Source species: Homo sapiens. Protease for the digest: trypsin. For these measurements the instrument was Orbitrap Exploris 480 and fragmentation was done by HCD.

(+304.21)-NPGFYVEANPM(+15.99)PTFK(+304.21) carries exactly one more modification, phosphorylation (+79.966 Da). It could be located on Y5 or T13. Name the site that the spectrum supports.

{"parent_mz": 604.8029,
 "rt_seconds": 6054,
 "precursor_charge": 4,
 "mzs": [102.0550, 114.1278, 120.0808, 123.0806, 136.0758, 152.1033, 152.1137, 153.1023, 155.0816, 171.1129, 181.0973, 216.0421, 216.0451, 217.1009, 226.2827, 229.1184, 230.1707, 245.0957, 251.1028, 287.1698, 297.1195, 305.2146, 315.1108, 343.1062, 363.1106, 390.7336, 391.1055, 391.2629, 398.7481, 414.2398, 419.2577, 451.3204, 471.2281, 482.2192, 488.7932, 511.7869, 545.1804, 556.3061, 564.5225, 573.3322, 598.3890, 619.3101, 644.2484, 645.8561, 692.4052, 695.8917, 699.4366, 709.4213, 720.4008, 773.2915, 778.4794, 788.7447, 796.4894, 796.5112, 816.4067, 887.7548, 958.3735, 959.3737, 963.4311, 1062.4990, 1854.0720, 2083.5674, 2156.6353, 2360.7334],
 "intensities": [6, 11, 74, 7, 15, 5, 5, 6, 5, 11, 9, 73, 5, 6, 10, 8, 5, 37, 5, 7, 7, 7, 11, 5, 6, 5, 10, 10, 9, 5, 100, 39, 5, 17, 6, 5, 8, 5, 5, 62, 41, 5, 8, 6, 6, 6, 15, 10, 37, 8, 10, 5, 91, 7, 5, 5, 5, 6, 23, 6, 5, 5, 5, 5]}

Site = Y5; peptide = (+304.21)-NPGFY(+79.97)VEANPM(+15.99)PTFK(+304.21). When tested against y3 at 699.4366, y4 at 796.4894 and b5 at 963.4311, the placement at Y5 holds and the placement at T13 does not.

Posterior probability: 99%
Assignments: {"451.32": "y1", "598.39": "y2", "699.44": "y3", "796.49": "y4", "398.75": "y4 2+", "419.26": "b1", "573.33": "b3", "720.40": "b4", "963.43": "b5", "1062.50": "b6", "778.48": "y4-H2O", "511.79": "y6-H2O 2+", "556.31": "b3-NH3", "391.26": "a1", "692.41": "a4", "155.08": "PG internal", "217.10": "PM(+15.99)-CO internal", "229.12": "VE internal", "245.10": "PM(+15.99) internal", "315.11": "Y(+79.97)V-CO internal", "343.11": "Y(+79.97)V internal", "363.11": "FY(+79.97)-CO internal", "391.11": "FY(+79.97) internal", "545.18": "PGFY(+79.97) internal", "644.25": "PGFY(+79.97)V internal", "773.29": "PGFY(+79.97)VE internal", "102.06": "E immonium", "120.08": "F immonium", "136.08": "Y immonium", "216.04": "Y(ph) immonium", "305.21": "intact tag"}